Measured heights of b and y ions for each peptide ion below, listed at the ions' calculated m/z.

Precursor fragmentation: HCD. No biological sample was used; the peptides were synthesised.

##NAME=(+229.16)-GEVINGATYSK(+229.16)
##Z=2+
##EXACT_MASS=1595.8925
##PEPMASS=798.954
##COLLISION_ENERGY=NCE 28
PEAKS
m/z: 416.234 Int.: 1.0 = b(2)
m/z: 515.303 Int.: 1.0 = b(3)
m/z: 628.387 Int.: 1.0 = b(4)
m/z: 798.456 Int.: 9.0 = y(5)
m/z: 799.451 Int.: 100.0 = b(6)
m/z: 969.520 Int.: 1.0 = y(7)

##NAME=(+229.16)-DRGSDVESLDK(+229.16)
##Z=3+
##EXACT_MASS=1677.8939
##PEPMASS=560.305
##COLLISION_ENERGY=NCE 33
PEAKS
m/z: 251.153 Int.: 1.0 = b(2)^2+
m/z: 302.697 Int.: 1.0 = y(3)^2+
m/z: 345.197 Int.: 5.0 = b(1)
m/z: 376.276 Int.: 31.0 = y(1)
m/z: 380.693 Int.: 100.0 = b(5)^2+
m/z: 430.227 Int.: 7.0 = b(6)^2+
m/z: 491.303 Int.: 32.0 = y(2)
m/z: 494.749 Int.: 29.0 = b(7)^2+
m/z: 538.265 Int.: 19.0 = b(8)^2+
m/z: 594.807 Int.: 7.0 = b(9)^2+
m/z: 604.387 Int.: 11.0 = y(3)
m/z: 652.320 Int.: 27.0 = b(10)^2+
m/z: 667.859 Int.: 5.0 = y(10)^2+
m/z: 691.419 Int.: 23.0 = y(4)
m/z: 760.379 Int.: 6.0 = b(5)
m/z: 820.461 Int.: 9.0 = y(5)
m/z: 919.530 Int.: 26.0 = y(6)
m/z: 988.490 Int.: 4.0 = b(7)
m/z: 1075.522 Int.: 3.0 = b(8)
m/z: 1303.633 Int.: 1.0 = b(10)

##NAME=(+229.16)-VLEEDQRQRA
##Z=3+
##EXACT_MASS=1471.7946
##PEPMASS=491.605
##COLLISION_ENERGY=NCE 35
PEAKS
m/z: 246.156 Int.: 2.0 = y(2)
m/z: 329.239 Int.: 11.0 = b(1)
m/z: 329.691 Int.: 100.0 = y(5)^2+
m/z: 374.215 Int.: 5.0 = y(3)
m/z: 387.204 Int.: 7.0 = y(6)^2+
m/z: 442.323 Int.: 13.0 = b(2)
m/z: 451.726 Int.: 7.0 = y(7)^2+
m/z: 550.301 Int.: 2.0 = b(7)^2+
m/z: 571.365 Int.: 16.0 = b(3)
m/z: 572.789 Int.: 2.0 = y(9)^2+
m/z: 614.330 Int.: 1.0 = b(8)^2+
m/z: 700.408 Int.: 7.0 = b(4)
m/z: 815.435 Int.: 37.0 = b(5)

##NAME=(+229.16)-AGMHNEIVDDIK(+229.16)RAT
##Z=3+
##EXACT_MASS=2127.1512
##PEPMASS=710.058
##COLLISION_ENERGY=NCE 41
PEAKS
m/z: 120.066 Int.: 7.0 = y(1)
m/z: 191.103 Int.: 3.0 = y(2)
m/z: 301.207 Int.: 19.0 = b(1)
m/z: 313.668 Int.: 53.0 = b(4)^2+
m/z: 347.204 Int.: 7.0 = y(3)
m/z: 358.229 Int.: 34.0 = b(2)
m/z: 370.689 Int.: 88.0 = b(5)^2+
m/z: 409.276 Int.: 47.0 = y(5)^2+
m/z: 435.210 Int.: 100.0 = b(6)^2+
m/z: 466.790 Int.: 40.0 = y(6)^2+
m/z: 489.269 Int.: 81.0 = b(3)
m/z: 491.753 Int.: 12.0 = b(7)^2+
m/z: 573.838 Int.: 4.0 = y(8)^2+
m/z: 626.328 Int.: 33.0 = b(4)
m/z: 630.380 Int.: 11.0 = y(9)^2+
m/z: 740.371 Int.: 13.0 = b(5)
m/z: 751.922 Int.: 8.0 = y(11)^2+
m/z: 817.546 Int.: 19.0 = y(5)
m/z: 820.452 Int.: 8.0 = y(12)^2+
m/z: 869.414 Int.: 21.0 = b(6)
m/z: 891.485 Int.: 6.0 = b(12)^2+
m/z: 932.573 Int.: 16.0 = y(6)
m/z: 982.498 Int.: 8.0 = b(7)
m/z: 1047.600 Int.: 9.0 = y(7)
m/z: 1081.566 Int.: 3.0 = b(8)
m/z: 1146.668 Int.: 17.0 = y(8)
m/z: 1196.593 Int.: 10.0 = b(9)
m/z: 1259.752 Int.: 7.0 = y(9)
m/z: 1311.620 Int.: 11.0 = b(10)
m/z: 1502.838 Int.: 6.0 = y(11)

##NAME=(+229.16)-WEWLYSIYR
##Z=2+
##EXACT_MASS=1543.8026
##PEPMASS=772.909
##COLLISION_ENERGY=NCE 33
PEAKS
m/z: 175.119 Int.: 100.0 = y(1)
m/z: 338.182 Int.: 13.5 = y(2)
m/z: 416.250 Int.: 62.2 = b(1)
m/z: 451.266 Int.: 5.4 = y(3)
m/z: 538.298 Int.: 18.9 = y(4)
m/z: 545.292 Int.: 81.1 = b(2)
m/z: 701.362 Int.: 28.4 = y(5)
m/z: 731.371 Int.: 47.3 = b(3)
m/z: 814.446 Int.: 24.3 = y(6)
m/z: 844.456 Int.: 62.2 = b(4)
m/z: 1000.525 Int.: 62.2 = y(7)
m/z: 1007.519 Int.: 36.5 = b(5)
m/z: 1094.551 Int.: 43.2 = b(6)
m/z: 1129.568 Int.: 48.7 = y(8)
m/z: 1207.635 Int.: 20.3 = b(7)
m/z: 1370.698 Int.: 14.9 = b(8)

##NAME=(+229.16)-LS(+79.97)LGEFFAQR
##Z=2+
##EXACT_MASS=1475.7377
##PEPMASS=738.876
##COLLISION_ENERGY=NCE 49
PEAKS
m/z: 175.119 Int.: 100.0 = y(1)
m/z: 303.178 Int.: 13.0 = y(2)
m/z: 343.254 Int.: 51.0 = b(1)
m/z: 374.215 Int.: 13.0 = y(3)
m/z: 521.283 Int.: 12.0 = y(4)
m/z: 668.352 Int.: 22.0 = y(5)
m/z: 680.358 Int.: 3.0 = b(4)
m/z: 797.394 Int.: 2.0 = y(6)
m/z: 809.401 Int.: 2.0 = b(5)
m/z: 854.416 Int.: 8.0 = y(7)
m/z: 967.500 Int.: 5.0 = y(8)

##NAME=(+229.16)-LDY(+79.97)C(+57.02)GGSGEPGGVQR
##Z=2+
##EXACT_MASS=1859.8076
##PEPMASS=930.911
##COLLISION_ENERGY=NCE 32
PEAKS
m/z: 175.119 Int.: 27.0 = y(1)
m/z: 303.178 Int.: 10.0 = y(2)
m/z: 343.254 Int.: 22.0 = b(1)
m/z: 402.246 Int.: 3.0 = y(3)
m/z: 458.281 Int.: 45.0 = b(2)
m/z: 516.289 Int.: 3.0 = y(5)
m/z: 613.342 Int.: 100.0 = y(6)
m/z: 701.311 Int.: 7.0 = b(3)
m/z: 742.384 Int.: 5.0 = y(7)
m/z: 799.406 Int.: 9.0 = y(8)
m/z: 861.342 Int.: 6.0 = b(4)
m/z: 886.438 Int.: 10.0 = y(9)
m/z: 918.363 Int.: 5.0 = b(5)
m/z: 943.459 Int.: 7.0 = y(10)
m/z: 975.384 Int.: 6.0 = b(6)
m/z: 1000.481 Int.: 8.0 = y(11)
m/z: 1062.417 Int.: 3.0 = b(7)
m/z: 1119.438 Int.: 5.0 = b(8)
m/z: 1160.511 Int.: 6.0 = y(12)
m/z: 1248.481 Int.: 46.0 = b(9)
m/z: 1402.555 Int.: 2.0 = b(11)
m/z: 1403.541 Int.: 15.0 = y(13)
m/z: 1459.576 Int.: 2.0 = b(12)
m/z: 1518.568 Int.: 8.0 = y(14)
m/z: 1558.645 Int.: 3.0 = b(13)
m/z: 1686.703 Int.: 5.0 = b(14)

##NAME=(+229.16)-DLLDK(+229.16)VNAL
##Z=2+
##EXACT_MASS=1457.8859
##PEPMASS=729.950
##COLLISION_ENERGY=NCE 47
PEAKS
m/z: 132.102 Int.: 1.0 = y(1)
m/z: 203.139 Int.: 1.0 = y(2)
m/z: 345.197 Int.: 100.0 = b(1)
m/z: 458.281 Int.: 39.0 = b(2)
m/z: 522.329 Int.: 11.0 = b(5)^2+
m/z: 557.855 Int.: 5.0 = y(8)^2+
m/z: 571.365 Int.: 23.0 = b(3)
m/z: 571.863 Int.: 2.0 = b(6)^2+
m/z: 628.884 Int.: 5.0 = b(7)^2+
m/z: 686.392 Int.: 57.0 = b(4)
m/z: 773.508 Int.: 6.0 = y(5)
m/z: 888.535 Int.: 5.0 = y(6)
m/z: 1001.619 Int.: 1.0 = y(7)

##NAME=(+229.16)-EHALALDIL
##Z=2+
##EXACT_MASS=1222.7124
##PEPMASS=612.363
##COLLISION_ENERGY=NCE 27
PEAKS
m/z: 245.186 Int.: 4.0 = y(2)
m/z: 340.700 Int.: 5.0 = b(4)^2+
m/z: 376.219 Int.: 15.0 = b(5)^2+
m/z: 432.761 Int.: 4.0 = b(6)^2+
m/z: 433.261 Int.: 3.0 = y(8)^2+
m/z: 490.274 Int.: 100.0 = b(7)^2+
m/z: 496.272 Int.: 1.0 = b(2)
m/z: 546.816 Int.: 8.0 = b(8)^2+
m/z: 567.309 Int.: 2.0 = b(3)
m/z: 680.393 Int.: 3.0 = b(4)
m/z: 751.430 Int.: 3.0 = b(5)
m/z: 864.514 Int.: 2.0 = b(6)
m/z: 979.541 Int.: 5.0 = b(7)